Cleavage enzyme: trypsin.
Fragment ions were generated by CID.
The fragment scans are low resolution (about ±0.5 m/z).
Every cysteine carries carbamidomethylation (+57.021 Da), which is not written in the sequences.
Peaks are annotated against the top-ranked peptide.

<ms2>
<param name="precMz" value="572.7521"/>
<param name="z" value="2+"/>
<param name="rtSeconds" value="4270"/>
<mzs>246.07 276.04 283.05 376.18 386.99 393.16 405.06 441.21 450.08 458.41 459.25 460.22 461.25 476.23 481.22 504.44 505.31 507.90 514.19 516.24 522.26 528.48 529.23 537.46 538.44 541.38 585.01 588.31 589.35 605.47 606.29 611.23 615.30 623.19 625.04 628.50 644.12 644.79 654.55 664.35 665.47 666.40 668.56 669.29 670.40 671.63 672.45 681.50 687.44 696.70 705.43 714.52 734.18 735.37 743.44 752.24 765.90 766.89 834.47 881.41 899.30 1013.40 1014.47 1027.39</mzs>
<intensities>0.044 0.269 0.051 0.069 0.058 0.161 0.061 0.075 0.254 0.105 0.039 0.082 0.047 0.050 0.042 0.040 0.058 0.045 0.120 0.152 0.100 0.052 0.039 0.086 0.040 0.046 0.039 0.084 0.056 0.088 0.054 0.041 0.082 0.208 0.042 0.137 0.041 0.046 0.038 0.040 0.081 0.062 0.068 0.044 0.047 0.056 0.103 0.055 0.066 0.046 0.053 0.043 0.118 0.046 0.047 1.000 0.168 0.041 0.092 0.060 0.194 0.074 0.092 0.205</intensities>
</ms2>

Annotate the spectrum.
mz,ion
246.07,y_2
376.18,y_3-NH3
393.16,y_3
476.23,b_4
522.26,y_4
623.19,b_5
669.29,y_5
734.18,b_6-H2O
752.24,b_6
899.30,b_7
1027.39,b_8

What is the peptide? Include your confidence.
{"QTDMFEFQV": "98%"}

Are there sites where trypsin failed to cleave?
None were missed.

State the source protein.
RIKEN cDNA D430041D05 gene (D430041D05Rik, A0A2R8VKG2, Mus musculus), residues 2091 to 2099; number of other genes with the same peptide: 3.

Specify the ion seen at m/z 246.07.
The ion at m/z 246.07 is y_2, corresponding to the last 2 residues (QV), charge 1+.